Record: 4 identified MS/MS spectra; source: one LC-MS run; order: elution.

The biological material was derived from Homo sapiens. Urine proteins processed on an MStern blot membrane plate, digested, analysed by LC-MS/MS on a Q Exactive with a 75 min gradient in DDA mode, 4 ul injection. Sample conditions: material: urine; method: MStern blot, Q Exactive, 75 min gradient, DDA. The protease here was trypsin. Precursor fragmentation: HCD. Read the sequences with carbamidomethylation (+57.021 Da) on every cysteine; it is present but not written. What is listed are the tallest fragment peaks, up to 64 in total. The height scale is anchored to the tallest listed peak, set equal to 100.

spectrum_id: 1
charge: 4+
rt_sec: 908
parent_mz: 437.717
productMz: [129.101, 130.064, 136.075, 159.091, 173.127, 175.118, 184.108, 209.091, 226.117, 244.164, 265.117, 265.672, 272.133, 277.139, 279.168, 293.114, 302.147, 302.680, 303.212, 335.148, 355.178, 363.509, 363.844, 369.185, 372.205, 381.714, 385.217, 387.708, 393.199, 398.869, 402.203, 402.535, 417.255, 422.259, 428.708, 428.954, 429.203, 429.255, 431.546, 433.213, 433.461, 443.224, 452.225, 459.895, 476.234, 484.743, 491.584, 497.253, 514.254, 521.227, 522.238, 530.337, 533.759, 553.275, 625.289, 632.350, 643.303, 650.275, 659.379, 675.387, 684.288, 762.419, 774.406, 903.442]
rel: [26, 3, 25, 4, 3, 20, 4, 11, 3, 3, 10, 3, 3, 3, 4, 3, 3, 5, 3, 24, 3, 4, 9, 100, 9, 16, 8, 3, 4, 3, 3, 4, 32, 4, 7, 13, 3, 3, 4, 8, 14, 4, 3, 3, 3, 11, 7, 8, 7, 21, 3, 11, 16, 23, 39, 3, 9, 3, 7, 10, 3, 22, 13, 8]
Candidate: EELRDHRKYWCR
Estimated confidence: 0.99
Backbone bonds with an ion: 7 of 11
What each peak is:
175.118: y1
335.148: y2
521.227: y3
684.288: y4
484.743: y6^2
553.275: y7^2
369.185: y7^3
497.253: y10^3
643.303: b5
476.234: y6-NH3^2
625.289: b5-H2O
433.213: prec-H2O^4
433.461: prec-NH3^4
272.133: int. RD
385.217: int. LRD
422.259: int. HRK
136.075: Imm-Y
159.091: Imm-W

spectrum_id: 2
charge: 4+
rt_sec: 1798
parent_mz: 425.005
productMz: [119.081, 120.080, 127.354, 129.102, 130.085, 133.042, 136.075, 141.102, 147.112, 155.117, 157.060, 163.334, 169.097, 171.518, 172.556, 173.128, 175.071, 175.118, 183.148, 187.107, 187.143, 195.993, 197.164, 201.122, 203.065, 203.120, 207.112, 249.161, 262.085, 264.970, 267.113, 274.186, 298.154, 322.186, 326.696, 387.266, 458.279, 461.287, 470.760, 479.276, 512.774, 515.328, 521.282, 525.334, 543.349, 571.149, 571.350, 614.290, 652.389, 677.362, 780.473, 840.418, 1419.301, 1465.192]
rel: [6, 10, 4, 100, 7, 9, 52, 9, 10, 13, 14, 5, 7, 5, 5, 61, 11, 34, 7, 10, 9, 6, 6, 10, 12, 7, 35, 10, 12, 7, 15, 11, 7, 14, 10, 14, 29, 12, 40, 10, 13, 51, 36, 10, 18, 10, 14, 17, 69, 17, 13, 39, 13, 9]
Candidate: SLKLTLTCKHQLVR
Estimated confidence: 0.99
Backbone bonds with an ion: 10 of 13
What each peak is:
175.118: y1
274.186: y2
387.266: y3
515.328: y4
652.389: y5
326.696: y5^2
780.473: y6
470.760: y7^2
521.282: y8^2
201.122: b2
543.349: b5
512.774: y8-NH3^2
525.334: b5-H2O
173.128: a2
133.042: Imm-C(cam)

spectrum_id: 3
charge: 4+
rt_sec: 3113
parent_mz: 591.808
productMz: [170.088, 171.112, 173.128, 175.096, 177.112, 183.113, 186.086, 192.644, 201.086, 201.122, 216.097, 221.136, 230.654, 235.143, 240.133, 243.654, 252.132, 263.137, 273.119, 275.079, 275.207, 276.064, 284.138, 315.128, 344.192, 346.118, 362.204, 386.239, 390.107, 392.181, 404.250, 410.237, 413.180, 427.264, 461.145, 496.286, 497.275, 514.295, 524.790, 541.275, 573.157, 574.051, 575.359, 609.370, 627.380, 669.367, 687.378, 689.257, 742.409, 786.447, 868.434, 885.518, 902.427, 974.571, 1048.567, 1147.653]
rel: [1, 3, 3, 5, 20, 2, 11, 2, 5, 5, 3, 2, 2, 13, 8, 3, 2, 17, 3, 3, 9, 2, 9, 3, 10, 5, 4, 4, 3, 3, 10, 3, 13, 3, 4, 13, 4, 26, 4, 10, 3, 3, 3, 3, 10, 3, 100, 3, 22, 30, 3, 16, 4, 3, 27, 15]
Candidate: KLGQSLDCNAEVYVVPWEKK picked at isotope +1
Estimated confidence: 0.90
Backbone bonds with an ion: 12 of 19
What each peak is:
275.207: y2
404.250: y3
687.378: y5
344.192: y5^2
786.447: y6
885.518: y7
1048.567: y8
524.790: y8^2
1147.653: y9
541.275: y13^3
427.264: b4
514.295: b5
627.380: b6
742.409: b7
902.427: b8
386.239: y3-H2O
669.367: y5-H2O
410.237: b4-NH3
496.286: b5-H2O
497.275: b5-NH3
609.370: b6-H2O
171.112: int. LG
173.128: int. SL-CO
183.113: int. SL-H2O
186.086: int. GQ
201.086: int. AE
201.122: int. SL
216.097: int. QS
235.143: int. VY-CO
263.137: int. VY
273.119: int. GQS
275.079: int. CN
276.064: int. DC
284.138: int. PW
315.128: int. NAE
346.118: int. CNA
362.204: int. VYV
390.107: int. DCN
392.181: int. EVY
413.180: int. PWE
461.145: int. DCNA

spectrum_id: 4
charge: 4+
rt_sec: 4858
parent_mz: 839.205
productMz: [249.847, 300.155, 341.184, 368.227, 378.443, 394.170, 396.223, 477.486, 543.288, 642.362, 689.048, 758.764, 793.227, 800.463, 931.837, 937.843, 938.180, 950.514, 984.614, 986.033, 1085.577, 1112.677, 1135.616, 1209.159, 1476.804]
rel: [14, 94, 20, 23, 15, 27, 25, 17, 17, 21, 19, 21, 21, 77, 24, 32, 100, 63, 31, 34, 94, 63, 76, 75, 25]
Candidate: GLELEPGAGLFVAQAGGADPDKFQGVIAELKVR picked at isotope +1
Estimated confidence: 0.90
Backbone bonds with an ion: 8 of 32
What each peak is:
984.614: y9
1112.677: y10
800.463: y14^2
950.514: y18^2
986.033: y19^2
1085.577: y21^2
937.843: y28^3
300.155: b3
396.223: int. PGAGL
543.288: int. PGAGLF
938.180: y28^3+i